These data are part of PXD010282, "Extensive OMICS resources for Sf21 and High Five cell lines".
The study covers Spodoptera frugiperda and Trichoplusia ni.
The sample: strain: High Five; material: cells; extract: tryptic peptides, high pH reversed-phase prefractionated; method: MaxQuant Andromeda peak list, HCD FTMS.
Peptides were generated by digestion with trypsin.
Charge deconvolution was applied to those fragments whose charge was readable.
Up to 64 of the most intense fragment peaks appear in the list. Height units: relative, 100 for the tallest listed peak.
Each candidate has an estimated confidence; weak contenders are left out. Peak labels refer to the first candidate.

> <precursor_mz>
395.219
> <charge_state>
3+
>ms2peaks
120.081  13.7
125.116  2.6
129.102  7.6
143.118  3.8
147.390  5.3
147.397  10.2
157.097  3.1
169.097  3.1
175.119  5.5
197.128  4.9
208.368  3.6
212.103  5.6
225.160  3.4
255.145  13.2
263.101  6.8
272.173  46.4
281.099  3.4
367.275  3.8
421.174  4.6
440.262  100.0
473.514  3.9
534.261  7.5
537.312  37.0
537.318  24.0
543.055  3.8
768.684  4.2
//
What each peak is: y4 = 440.262, y2 = 272.173, y5 = 537.312, Imm-F = 120.081, y2-NH3 = 255.145, b5 = 534.261, b2 = 263.101, y1 = 175.119, internal-PA = 169.097
Peptide candidates:
1. FDLTGIPPAPR [firm]
Chemical formula: C55H86N14O15; Theoretical neutral mass: 1182.6397 Da; Cleavages seen: 6 of 10; Measured neutral mass: 1182.635 Da; Residues the ladder does not order: F1-D2, L3-G5, P8-A9